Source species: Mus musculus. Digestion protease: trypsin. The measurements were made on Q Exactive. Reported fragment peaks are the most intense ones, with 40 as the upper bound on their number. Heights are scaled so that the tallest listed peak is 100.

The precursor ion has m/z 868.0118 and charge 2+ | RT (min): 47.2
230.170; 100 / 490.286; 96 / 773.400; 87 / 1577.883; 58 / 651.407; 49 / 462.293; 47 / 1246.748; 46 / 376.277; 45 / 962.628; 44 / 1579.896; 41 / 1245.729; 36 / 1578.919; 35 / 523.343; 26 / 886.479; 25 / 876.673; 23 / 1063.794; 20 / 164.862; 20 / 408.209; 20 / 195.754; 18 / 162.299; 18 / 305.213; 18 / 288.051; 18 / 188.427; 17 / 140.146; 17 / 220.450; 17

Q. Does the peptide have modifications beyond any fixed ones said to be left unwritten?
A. Yes, it is modified: a TMT 6/10/11-plex tag on the N-terminus and a TMT 6/10/11-plex tag on K11.

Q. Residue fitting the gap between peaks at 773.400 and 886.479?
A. The distance between the peaks is 113.079, which fits the residue mass of leucine or isoleucine (L/I), 113.084.

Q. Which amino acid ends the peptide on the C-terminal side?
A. Lysine, written K.

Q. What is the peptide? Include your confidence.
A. [TMT6plex]-PYPADIVVQFK[TMT6plex]
Confidence: very high

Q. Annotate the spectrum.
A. [(230.170, "cleaved tag"), (376.277, "y1+"), (462.293, "a2+"), (490.286, "b2+"), (523.343, "y2+"), (651.407, "y3+"), (773.400, "b5+"), (886.479, "b6+"), (962.628, "y6+"), (1245.729, "y9+")]

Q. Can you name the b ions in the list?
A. b2, b5 and b6.

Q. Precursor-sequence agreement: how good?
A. Error -1.8 ppm vs. calculated m/z 868.0134.

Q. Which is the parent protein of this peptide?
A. Contactin-1 (Cntn1, P12960), residues 239 to 249.

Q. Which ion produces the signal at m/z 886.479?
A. m/z 886.479 is labelled b6+, which refers to the first 6 residues (PYPADI), charge 1+.